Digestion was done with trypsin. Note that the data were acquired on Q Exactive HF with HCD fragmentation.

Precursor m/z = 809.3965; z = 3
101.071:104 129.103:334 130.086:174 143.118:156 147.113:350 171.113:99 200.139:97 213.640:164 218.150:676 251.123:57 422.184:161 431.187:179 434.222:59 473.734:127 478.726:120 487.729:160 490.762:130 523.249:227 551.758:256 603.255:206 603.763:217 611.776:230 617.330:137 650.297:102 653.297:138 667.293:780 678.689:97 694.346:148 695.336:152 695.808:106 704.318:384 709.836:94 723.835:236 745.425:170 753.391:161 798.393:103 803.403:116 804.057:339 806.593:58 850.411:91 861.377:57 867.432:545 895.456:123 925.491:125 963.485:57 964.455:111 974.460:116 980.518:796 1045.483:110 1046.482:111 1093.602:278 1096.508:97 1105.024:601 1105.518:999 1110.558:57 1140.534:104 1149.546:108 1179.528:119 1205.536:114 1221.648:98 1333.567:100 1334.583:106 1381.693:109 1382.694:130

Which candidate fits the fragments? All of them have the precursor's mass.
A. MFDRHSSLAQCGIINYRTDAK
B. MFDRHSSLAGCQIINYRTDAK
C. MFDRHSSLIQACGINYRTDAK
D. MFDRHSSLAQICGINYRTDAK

Answer: B (MFDRHSSLAGCQIINYRTDAK).

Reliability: 0.99
Identified fragments:
101.071  imm Q
129.103  y1-H2O
130.086  y1-NH3
147.113  y1
200.139  y2-H2O
218.150  y2
251.123  a2
422.184  b7-H2O²⁺
431.187  b7²⁺
434.222  y4
478.726  b8-H2O²⁺
487.729  b8²⁺
490.762  y8²⁺
523.249  b9²⁺
551.758  b10²⁺
603.255  b11²⁺
667.293  b12²⁺
723.835  b13²⁺
753.391  y6
803.403  prec-H2O³⁺
850.411  y7-NH3
861.377  b7
867.432  y7
963.485  y8-NH3
974.460  b8
980.518  y8
1045.483  b9
1046.482  b9+i
1093.602  y9
1096.508  b19-NH3²⁺
1105.024  b19²⁺
1105.518  b19²⁺+i
1140.534  b20²⁺
1205.536  b11
1221.648  y10
1333.567  b12
1381.693  y12
1382.694  y12+i